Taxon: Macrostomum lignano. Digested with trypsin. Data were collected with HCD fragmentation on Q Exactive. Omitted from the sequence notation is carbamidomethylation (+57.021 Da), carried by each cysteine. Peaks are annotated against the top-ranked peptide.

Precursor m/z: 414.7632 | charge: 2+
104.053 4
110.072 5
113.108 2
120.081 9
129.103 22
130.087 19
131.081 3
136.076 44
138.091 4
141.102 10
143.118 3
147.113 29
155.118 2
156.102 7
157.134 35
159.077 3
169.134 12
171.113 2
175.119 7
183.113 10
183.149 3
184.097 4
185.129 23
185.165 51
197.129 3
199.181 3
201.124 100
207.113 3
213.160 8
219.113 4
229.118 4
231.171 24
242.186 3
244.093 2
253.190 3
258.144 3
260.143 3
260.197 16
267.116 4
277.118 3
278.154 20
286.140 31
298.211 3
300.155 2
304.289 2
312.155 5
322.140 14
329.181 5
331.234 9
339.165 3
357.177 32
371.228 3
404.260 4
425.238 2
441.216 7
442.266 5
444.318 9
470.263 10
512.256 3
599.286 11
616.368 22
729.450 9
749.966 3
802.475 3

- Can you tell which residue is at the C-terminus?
  Lysine (K)

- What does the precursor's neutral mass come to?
  It comes to 827.512 Da, via (m/z − 1.00728) × 2.

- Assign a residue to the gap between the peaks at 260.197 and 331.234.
  Here the gap is 71.037, a match for alanine (A) with its residue mass of 71.037.

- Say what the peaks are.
  147.113 -> y1 | 260.197 -> y2 | 331.234 -> y3 | 444.318 -> y4 | 616.368 -> y6 | 729.450 -> y7 | 213.160 -> b2 | 129.103 -> y1-H2O | 130.087 -> y1-NH3 | 185.165 -> a2 | 242.186 -> a3 | 286.140 -> internal LGD | 298.211 -> internal LAI | 300.155 -> internal DLA | 357.177 -> internal GDLA

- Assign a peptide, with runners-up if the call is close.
  VLGDLAIK (99%)